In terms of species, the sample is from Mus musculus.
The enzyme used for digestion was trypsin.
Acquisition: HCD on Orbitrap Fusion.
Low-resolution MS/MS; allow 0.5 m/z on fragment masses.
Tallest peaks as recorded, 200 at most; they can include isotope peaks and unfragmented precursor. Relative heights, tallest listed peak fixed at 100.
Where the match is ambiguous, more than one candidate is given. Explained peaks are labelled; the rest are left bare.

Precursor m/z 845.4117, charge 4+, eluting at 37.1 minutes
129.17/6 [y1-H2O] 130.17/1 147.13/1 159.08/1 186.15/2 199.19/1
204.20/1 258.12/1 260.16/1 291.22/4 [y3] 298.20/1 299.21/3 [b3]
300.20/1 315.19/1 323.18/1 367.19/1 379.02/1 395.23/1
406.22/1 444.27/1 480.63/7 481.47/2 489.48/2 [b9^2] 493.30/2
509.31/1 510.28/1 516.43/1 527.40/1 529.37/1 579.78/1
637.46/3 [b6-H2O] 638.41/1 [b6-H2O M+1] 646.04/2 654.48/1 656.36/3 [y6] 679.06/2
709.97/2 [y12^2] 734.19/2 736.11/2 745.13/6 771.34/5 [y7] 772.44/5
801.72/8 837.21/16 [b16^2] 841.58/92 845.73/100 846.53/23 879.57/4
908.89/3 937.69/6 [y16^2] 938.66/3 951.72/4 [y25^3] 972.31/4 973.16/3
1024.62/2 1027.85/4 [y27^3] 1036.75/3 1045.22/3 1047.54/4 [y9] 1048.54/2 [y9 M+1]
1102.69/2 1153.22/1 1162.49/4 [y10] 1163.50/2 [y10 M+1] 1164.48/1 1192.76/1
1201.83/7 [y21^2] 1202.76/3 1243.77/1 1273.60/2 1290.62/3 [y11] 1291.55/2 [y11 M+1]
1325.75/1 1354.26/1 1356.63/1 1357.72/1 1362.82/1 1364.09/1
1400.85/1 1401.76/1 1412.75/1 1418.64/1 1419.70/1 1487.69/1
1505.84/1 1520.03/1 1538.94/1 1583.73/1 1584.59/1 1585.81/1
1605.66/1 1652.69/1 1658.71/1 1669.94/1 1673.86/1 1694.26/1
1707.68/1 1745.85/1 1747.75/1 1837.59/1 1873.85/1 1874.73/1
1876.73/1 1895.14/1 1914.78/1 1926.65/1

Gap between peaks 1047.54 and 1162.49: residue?
The gap comes to 114.95. The residue that fits is aspartate (D), residue mass 115.03.

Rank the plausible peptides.
1. QGLLDKHGKPTDNTPATWKQDYIDYSDSGK, probability 99%

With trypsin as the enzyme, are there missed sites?
n = 2; after K6 and K19.

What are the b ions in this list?
b3, b9 and b16.

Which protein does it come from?
H/ACA ribonucleoprotein complex subunit DKC1 (Dkc1, Q9ESX5), residues 395 to 424.

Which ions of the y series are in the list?
y3, y6, y7, y9, y10, y11, y12, y16, y21, y25 and y27.